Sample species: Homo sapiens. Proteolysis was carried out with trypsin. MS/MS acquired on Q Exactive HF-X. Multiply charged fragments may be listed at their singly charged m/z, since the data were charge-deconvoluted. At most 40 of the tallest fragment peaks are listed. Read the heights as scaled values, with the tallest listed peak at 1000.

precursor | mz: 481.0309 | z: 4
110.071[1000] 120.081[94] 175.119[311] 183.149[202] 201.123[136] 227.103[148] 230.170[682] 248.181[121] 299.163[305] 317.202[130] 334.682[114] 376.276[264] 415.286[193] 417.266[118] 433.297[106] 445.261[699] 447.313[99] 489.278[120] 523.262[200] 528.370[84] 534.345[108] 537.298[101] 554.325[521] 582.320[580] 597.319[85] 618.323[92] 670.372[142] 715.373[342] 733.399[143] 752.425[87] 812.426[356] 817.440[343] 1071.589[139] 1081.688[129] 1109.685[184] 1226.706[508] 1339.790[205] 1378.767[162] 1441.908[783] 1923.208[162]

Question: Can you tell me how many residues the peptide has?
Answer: It has 13 residues.

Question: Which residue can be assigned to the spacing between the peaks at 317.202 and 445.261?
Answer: Observed 128.059, residue mass 128.059, matched to glutamine (Q).

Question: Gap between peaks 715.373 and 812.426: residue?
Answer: Delta = 97.053; match: proline (P) (residue mass 97.053).

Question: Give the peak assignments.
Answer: 175.119 (y1 +R) | 489.278 (y4 +VTN) | 618.323 (y5 +E) | 715.373 (y6 +P) | 812.426 (y7 +P) | 1226.706 (y9 +GK[+229.1629]) | 1339.790 (y10 +L) | 317.202 (b1 +[+229.1629]-S) | 445.261 (b2 +Q) | 582.320 (b3 +H) | 752.425 (b5 +LG) | 1109.685 (b6 +K[+229.1629]) | 417.266 (a2) | 554.325 (a3) | 1081.688 (a6) | 201.123 (internal VT) | 227.103 (internal PE) | 415.286 (internal GK[+229.1629]) | 528.370 (internal LGK[+229.1629]) | 110.071 (imm. H) | 230.170 (tag ion)

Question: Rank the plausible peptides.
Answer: {"[+229.1629]-SQHLGK[+229.1629]PPEVTNR": "confident"}